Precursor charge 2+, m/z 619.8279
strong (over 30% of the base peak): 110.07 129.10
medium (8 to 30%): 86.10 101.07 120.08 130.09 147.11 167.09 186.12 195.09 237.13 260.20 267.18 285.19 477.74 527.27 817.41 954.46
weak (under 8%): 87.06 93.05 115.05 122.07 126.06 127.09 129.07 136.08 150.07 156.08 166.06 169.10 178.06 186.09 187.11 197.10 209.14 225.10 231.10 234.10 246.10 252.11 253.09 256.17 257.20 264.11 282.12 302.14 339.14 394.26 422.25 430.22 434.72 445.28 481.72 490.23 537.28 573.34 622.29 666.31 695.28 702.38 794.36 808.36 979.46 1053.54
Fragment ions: y(1) +K at 147.11, y(2) +L at 260.20, y(4) +GQ at 445.28, y(5) +Q at 573.34, y(6) +E at 702.38, y(7) +D at 817.41, y(8) +H at 954.46, y(8)²⁺ at 477.74, y(9) +V at 1053.54, y(9)²⁺ at 527.27, b(2) +GK at 186.12, b(3) +V at 285.19, b(4) +H at 422.25, b(5) +D at 537.28, b(9) at 979.46, b(9)²⁺ at 490.23, y(1)-H2O at 129.10, y(1)-NH3 at 130.09, b(2)-NH3 at 169.10, b(3)-H2O at 267.18, b(9)-NH3²⁺ at 481.72, a(3) at 257.20, a(4) at 394.26, internal VH-CO at 209.14, internal HD-CO at 225.10, internal VH at 237.13, internal HD at 253.09, immonium L/I at 86.10, immonium Q at 101.07, immonium H at 110.07
Best match: GKVHDEQGQLK (99%)
Modifications: none
Precursor mass error: -0.2 ppm
Explained intensity: 72%
Cleavages seen: 8 of 10
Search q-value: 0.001
Observed mass: 1237.641 Da
Stretches of unproven order: G1-K2, G8-Q9

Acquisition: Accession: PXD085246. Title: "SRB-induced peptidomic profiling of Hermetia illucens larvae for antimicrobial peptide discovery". Biological source: Hermetia illucens. No enzymatic digestion preceded the measurement of these peptides. Spectra were recorded on Q Exactive HF-X using HCD fragmentation.